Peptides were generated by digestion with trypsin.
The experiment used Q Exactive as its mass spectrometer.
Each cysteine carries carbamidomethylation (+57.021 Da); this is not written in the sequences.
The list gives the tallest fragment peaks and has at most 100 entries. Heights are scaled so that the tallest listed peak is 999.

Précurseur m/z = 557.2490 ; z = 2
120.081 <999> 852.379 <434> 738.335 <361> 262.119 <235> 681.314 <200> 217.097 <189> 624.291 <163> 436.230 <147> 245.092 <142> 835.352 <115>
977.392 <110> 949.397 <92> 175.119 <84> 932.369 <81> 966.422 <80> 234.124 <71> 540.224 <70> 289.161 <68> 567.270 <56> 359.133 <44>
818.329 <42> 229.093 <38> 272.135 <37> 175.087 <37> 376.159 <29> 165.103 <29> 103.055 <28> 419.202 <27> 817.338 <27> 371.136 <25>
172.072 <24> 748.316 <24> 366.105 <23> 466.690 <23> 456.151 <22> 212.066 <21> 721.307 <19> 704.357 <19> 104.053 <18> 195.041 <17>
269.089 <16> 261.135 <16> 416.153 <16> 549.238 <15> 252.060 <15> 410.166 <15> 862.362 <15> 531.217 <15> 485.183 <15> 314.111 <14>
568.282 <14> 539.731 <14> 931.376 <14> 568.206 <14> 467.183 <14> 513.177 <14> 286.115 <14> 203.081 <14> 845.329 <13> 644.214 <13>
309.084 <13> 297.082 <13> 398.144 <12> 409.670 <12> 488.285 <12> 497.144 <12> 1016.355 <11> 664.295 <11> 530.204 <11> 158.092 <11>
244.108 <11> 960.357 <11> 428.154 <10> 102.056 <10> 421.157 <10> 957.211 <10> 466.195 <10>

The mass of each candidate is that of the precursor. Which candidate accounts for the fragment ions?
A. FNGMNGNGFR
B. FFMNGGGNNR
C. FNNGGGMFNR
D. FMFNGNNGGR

FNNGGGMFNR, option C. The b and y ions that match come to 4 for A, 4 for B, 11 for C and 4 for D.

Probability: 99%
Fragment assignments: 104.053 = imm(M) | 120.081 = imm(F) | 158.092 = y1-NH3+ | 172.072 = int. NG | 175.119 = y1+ | 229.093 = int. NN | 234.124 = a2+ | 244.108 = b2-H2O+ | 245.092 = b2-NH3+ | 262.119 = b2+ | 272.135 = y2-NH3+ | 286.115 = int. NNG | 289.161 = y2+ | 359.133 = b3-NH3+ | 376.159 = b3+ | 416.153 = b4-NH3+ | 419.202 = y3-NH3+ | 436.230 = y3+ | 530.204 = b6-NH3+ | 567.270 = y4+ | 624.291 = y5+ | 681.314 = y6+ | 721.307 = y7-NH3+ | 738.335 = y7+ | 835.352 = y8-NH3+ | 852.379 = y8+ | 949.397 = y9-NH3+ | 966.422 = y9+